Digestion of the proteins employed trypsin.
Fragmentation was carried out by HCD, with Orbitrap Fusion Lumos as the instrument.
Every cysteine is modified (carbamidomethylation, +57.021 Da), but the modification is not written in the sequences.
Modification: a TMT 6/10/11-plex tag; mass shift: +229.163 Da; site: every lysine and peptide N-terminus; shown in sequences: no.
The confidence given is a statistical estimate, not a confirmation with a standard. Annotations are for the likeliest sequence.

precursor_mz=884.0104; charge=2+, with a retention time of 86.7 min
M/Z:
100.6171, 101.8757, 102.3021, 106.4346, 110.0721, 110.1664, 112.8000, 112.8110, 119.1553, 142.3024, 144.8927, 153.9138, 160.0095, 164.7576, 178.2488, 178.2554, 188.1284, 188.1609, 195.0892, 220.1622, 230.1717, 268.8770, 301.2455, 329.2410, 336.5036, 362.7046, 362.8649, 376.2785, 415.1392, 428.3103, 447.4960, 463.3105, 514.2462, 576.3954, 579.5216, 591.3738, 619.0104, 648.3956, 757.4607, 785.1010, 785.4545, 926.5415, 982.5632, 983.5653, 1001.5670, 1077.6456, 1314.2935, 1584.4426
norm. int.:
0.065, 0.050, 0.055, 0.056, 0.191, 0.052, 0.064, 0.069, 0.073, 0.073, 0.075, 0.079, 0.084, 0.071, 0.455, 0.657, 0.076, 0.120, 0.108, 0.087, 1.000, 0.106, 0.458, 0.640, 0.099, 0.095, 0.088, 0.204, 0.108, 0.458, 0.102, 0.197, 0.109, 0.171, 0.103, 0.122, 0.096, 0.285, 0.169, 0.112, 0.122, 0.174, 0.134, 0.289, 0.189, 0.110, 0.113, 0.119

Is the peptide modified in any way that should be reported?
No, there is none to report.

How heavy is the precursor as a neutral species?
1766.006 Da, obtained as 2 × (m/z − 1.00728).

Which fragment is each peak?
y1 376.2785
y2 463.3105
y3 576.3954
y6 982.5632
b1 329.2410
b2 428.3103
b3 591.3738
b4 648.3956
b5 785.4545
a1 301.2455
a5 757.4607
Imm-H 110.0721
intact tag 230.1717

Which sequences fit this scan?
VVYGHGWYLSK
Match confidence: 0.99

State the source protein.
Methionine--tRNA ligase (metG, B8FY31), residues 281 to 291.